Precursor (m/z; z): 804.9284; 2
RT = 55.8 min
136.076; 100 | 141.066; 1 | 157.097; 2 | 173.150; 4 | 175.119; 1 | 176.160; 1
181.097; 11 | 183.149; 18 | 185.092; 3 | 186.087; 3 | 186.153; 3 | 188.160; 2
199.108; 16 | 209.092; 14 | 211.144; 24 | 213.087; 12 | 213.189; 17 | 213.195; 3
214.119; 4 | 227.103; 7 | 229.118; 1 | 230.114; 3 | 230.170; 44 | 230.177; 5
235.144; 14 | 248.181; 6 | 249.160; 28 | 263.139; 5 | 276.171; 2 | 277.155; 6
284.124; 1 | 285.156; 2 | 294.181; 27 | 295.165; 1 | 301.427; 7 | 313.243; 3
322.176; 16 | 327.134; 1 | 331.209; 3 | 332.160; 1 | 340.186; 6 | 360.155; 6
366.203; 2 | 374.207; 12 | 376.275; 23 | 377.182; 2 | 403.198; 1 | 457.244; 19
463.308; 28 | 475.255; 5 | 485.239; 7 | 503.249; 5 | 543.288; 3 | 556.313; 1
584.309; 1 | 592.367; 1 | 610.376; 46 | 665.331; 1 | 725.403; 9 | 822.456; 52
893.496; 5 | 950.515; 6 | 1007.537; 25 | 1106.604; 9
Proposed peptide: EPLYVGGAPDFSK[+229.1629] (prob. 99%)
Mods: a TMT 6/10/11-plex tag on K13; Molecular formula: C72[13C]4H114N15[15N]O22; Monoisotopic mass: 1607.8398 Da; Matched intensity: 81%; Backbone bonds with an ion: 11 of 12; Source protein: Agrin (Agrn, A2ASQ1); Residues: 1647-1659; Taxon: Mus musculus; Observed mass: 1607.842 Da; Residues whose order the peaks leave open: E1-P2
What each peak is:
136.076; 100 <imm Y> | 141.066; 1 <?> | 157.097; 2 <VG internal> | 173.150; 4 <?> | 175.119; 1 <?> | 176.160; 1 <?>
181.097; 11 <?> | 183.149; 18 <PL-CO internal> | 185.092; 3 <PD-CO internal> | 186.087; 3 <GGA internal> | 186.153; 3 <?> | 188.160; 2 <?>
199.108; 16 <a2> | 209.092; 14 <b2-H2O> | 211.144; 24 <PL internal> | 213.087; 12 <PD internal> | 213.189; 17 <?> | 213.195; 3 <?>
214.119; 4 <VGG internal> | 227.103; 7 <b2> | 229.118; 1 <?> | 230.114; 3 <?> | 230.170; 44 <intact tag> | 230.177; 5 <?>
235.144; 14 <YV-CO internal> | 248.181; 6 <?> | 249.160; 28 <LY-CO internal> | 263.139; 5 <YV internal> | 276.171; 2 <?> | 277.155; 6 <LY internal>
284.124; 1 <APD internal> | 285.156; 2 <VGGA internal> | 294.181; 27 <?> | 295.165; 1 <?> | 301.427; 7 <?> | 313.243; 3 <?>
322.176; 16 <b3-H2O> | 327.134; 1 <?> | 331.209; 3 <?> | 332.160; 1 <?> | 340.186; 6 <b3> | 360.155; 6 <PDF internal>
366.203; 2 <?> | 374.207; 12 <PLY internal> | 376.275; 23 <y1> | 377.182; 2 <YVGG internal> | 403.198; 1 <?> | 457.244; 19 <?>
463.308; 28 <y2> | 475.255; 5 <a4> | 485.239; 7 <b4-H2O> | 503.249; 5 <b4> | 543.288; 3 <?> | 556.313; 1 <?>
584.309; 1 <b5-H2O> | 592.367; 1 <y3-H2O> | 610.376; 46 <y3> | 665.331; 1 <?> | 725.403; 9 <y4> | 822.456; 52 <y5>
893.496; 5 <y6> | 950.515; 6 <y7> | 1007.537; 25 <y8> | 1106.604; 9 <y9>

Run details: Source species: Mus musculus. The peptides result from digestion with trypsin. Setup: Q Exactive HF, HCD.